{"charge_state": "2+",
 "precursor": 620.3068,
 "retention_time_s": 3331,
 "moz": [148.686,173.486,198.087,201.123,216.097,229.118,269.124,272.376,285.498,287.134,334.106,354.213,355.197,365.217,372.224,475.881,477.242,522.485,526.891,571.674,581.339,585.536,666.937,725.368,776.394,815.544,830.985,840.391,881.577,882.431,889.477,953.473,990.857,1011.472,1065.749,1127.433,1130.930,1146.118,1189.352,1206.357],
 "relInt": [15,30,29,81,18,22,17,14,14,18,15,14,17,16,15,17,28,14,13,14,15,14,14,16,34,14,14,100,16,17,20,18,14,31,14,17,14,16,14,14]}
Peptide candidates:
1) TANLDRYSSGR | 0.90
Mods: none
Mass error: -1.1 ppm
Intensity explained: 23%
Bond coverage: 3 of 10
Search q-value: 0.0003
Protein's organism: Chlamydomonas reinhardtii
Observed mass: 1238.599 Da
Peak assignments:
269.124,b3-H2O+
287.134,b3+
477.242,y8++
725.368,y6+
840.391,y7+
953.473,y8+

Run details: The sample derives from Chlamydomonas reinhardtii. Soluble mating secretome separated by SDS-PAGE, gel slices in-gel digested with trypsin; nanoUPLC C18 reversed-phase, 3-35% acetonitrile gradient, Orbitrap Fusion DDA; Mascot search. Sample conditions: material: soluble secretome of mating gametes; extract: SDS-PAGE gel slice, tryptic digest. Cleaved with trypsin. Which instrument? Orbitrap Fusion.